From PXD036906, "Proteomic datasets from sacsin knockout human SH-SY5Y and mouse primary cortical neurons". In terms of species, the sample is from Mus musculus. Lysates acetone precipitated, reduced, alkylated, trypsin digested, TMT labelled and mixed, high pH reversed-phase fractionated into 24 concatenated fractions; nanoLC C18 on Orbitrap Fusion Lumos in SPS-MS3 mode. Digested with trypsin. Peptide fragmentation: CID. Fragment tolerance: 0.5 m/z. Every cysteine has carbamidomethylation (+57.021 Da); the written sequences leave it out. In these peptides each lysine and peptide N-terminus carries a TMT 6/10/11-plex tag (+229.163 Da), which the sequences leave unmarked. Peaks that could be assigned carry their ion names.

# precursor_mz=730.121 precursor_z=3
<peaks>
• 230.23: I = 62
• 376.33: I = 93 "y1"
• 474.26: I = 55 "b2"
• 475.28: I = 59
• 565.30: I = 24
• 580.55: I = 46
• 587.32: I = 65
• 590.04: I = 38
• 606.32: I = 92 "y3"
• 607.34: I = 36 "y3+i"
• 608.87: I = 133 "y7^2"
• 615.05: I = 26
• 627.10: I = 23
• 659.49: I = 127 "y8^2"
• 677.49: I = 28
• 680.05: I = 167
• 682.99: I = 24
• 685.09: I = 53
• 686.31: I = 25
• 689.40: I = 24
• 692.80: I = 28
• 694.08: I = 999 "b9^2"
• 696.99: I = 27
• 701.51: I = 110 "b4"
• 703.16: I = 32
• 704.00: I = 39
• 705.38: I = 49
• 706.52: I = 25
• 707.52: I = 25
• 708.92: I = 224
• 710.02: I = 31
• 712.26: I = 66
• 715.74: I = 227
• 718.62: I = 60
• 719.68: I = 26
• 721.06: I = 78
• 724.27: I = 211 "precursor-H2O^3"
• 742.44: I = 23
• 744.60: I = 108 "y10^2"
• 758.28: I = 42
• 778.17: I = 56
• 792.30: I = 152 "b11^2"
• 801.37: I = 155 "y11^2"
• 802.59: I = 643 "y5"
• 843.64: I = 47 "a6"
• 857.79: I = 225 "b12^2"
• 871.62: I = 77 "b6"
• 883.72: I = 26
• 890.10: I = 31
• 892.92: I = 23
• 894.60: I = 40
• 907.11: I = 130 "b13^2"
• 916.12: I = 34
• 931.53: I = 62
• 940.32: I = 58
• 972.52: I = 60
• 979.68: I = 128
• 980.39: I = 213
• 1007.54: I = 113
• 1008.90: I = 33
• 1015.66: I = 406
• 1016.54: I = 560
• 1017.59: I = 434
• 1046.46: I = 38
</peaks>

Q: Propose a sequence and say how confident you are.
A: PFLNGLTGKPVMVK
How sure: very high

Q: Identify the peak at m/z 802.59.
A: What appears at m/z 802.59 is y5, namely the last 5 residues (PVMVK), charge 1+.

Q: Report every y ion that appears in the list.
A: y1, y3, y5, y7, y8, y10 and y11.

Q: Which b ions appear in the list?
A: b2, b4, b6, b9, b11, b12 and b13.

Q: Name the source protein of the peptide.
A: Small nuclear ribonucleoprotein F (Snrpf, P62307), residues 9 to 22.